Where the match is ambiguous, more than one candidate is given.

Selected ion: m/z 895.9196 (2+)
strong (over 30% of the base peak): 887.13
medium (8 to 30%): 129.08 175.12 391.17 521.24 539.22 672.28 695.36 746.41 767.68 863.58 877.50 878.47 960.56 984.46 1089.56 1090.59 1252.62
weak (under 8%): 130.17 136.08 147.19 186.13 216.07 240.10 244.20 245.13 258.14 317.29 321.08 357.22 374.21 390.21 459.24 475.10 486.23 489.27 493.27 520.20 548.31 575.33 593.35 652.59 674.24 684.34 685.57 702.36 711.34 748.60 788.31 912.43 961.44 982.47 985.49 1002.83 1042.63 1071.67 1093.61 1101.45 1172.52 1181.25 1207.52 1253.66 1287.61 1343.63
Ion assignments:
prec-H2O(2+): 887.13
y10: 1089.56
y11: 1252.62
y14(2+): 767.68
y9: 960.56
y3: 391.17
y12(2+): 695.36
y1: 175.12
y10 isotope: 1090.59
b5-H2O: 521.24
b5: 539.22
y7: 788.31
b6-H2O: 684.34
b6: 702.36
y11 isotope: 1253.66
y9 isotope: 961.44
b2-H2O: 240.10
a6: 674.24
immonium Y: 136.08
b2: 258.14
b12: 1287.61
y4-H2O: 486.23
Putative IDs:
1) EQGSHYETAGNLLSER (confidence 99%)
Mods: none
Share of listed intensity explained: 50%
Bonds covered: 9 of 15
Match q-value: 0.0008
Source protein: Microtubule-actin cross-linking factor 1, isoforms 1/2/3/4 (Macf1, Q9QXZ0)
Taxon: Mus musculus
Precursor neutral mass: 1789.825 Da
Order taken from the database: E1-Q2, G3-S4, T8-A9, G10-L12, S14-E15

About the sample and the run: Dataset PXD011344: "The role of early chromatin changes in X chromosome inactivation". The sample was obtained from Mus musculus. Conditions of this sample: strain: TX1072 female embryonic stem cell line or derived clone; material: embryonic stem cell nuclear extract; extract: anti-FLAG immunoprecipitation, on-bead digest. Protease: trypsin. The mass spectrometer used was Orbitrap Fusion, with HCD as the fragmentation method. Fragment m/z values are accurate only to about 0.5.